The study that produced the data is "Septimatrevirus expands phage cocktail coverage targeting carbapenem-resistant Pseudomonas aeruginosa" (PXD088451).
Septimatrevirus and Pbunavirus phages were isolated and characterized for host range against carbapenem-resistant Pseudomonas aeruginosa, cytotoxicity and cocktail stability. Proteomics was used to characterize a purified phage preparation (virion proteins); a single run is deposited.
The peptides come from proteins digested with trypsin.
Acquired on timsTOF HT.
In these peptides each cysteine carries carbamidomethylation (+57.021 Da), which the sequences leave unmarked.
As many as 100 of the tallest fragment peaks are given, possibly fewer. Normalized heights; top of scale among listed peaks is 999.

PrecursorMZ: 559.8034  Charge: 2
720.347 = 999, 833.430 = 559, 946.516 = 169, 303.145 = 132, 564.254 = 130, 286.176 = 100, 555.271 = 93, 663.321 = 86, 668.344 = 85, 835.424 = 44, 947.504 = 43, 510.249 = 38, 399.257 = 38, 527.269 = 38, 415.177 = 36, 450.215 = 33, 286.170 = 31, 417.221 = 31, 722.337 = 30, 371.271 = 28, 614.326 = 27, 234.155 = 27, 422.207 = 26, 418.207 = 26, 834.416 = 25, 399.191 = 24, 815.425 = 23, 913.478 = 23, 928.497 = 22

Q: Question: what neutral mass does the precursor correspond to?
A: 1117.592 Da, calculated as (m/z − 1.00728) × 2.

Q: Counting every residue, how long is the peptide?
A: The peptide is 10 residues long.

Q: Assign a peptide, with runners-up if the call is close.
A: TALLGVNFHF 99%

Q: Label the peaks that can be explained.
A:
mz,ion
286.176,b3
303.145,y2
399.257,b4
417.221,y7^2
418.207,internal-GVNF
450.215,y3
564.254,y4
663.321,y5
720.347,y6
833.430,y7
946.516,y8

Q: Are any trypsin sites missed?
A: None were missed.

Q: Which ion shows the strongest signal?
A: m/z 720.347 is assigned as y6, that is, the last 6 residues (GVNFHF), charge 1+.

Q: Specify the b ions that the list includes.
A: b3 and b4.